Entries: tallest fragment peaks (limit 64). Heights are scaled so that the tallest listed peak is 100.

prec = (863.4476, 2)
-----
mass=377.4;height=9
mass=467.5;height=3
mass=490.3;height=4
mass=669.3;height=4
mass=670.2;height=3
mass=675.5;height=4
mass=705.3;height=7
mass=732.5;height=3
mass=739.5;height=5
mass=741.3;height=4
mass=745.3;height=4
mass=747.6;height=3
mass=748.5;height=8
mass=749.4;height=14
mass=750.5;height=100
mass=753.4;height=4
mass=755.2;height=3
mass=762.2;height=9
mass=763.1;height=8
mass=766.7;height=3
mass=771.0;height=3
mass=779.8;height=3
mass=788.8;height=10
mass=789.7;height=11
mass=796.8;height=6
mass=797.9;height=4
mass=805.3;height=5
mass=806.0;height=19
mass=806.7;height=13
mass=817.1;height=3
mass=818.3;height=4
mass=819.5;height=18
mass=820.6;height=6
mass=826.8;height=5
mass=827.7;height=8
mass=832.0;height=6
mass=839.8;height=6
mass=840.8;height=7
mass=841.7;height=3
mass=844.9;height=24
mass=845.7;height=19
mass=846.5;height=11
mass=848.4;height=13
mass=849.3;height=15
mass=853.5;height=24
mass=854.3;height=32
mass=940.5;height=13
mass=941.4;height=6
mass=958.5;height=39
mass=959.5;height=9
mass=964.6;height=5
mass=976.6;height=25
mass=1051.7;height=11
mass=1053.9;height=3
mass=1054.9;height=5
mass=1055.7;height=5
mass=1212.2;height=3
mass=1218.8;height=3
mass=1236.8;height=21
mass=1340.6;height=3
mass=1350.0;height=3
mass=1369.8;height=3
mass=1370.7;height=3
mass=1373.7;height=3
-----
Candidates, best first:
- NDFIGQSTIPWNSLK[Label:13C(6)]: 0.99
PTMs: a heavy SILAC label on K15 | Molecular formula: C72[13C]6H118N20O24 | Precursor mass error: -1.3 ppm | Explained intensity: 44% | Species: Mus musculus | Observed mass: 1724.881 Da | Order not shown by the fragments: D2-F3, G5-Q6, T8-I9, P10-N12, S13-K15
Peak annotations: b3 = 377.4; b4 = 490.3; y6-H2O = 732.5; b7-NH3 = 745.3; y6 = 750.5; y14++ = 806.7; p-H2O++ = 854.3; b9-H2O = 958.5; b9-H2O iso1 = 959.5; y8 = 964.6; b9 = 976.6; y9 = 1051.7; y11-H2O = 1218.8; y11 = 1236.8; y12 = 1350.0; b12 = 1373.7

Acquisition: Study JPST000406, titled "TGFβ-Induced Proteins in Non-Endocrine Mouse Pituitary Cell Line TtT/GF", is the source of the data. The sample was sourced from Mus musculus. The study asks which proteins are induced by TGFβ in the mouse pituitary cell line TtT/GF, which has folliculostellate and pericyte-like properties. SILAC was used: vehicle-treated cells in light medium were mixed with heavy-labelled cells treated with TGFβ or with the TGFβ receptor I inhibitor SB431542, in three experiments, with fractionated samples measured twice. Conditions of this sample: strain: TtT/GF; material: cultured cells; silac mix: vehicle (light) and SB431542 TGFβ receptor I inhibitor (heavy); fraction: fraction 24. The peptides come from proteins digested with trypsin. Measured on LTQ Orbitrap. Fragment m/z values are accurate only to about 0.5.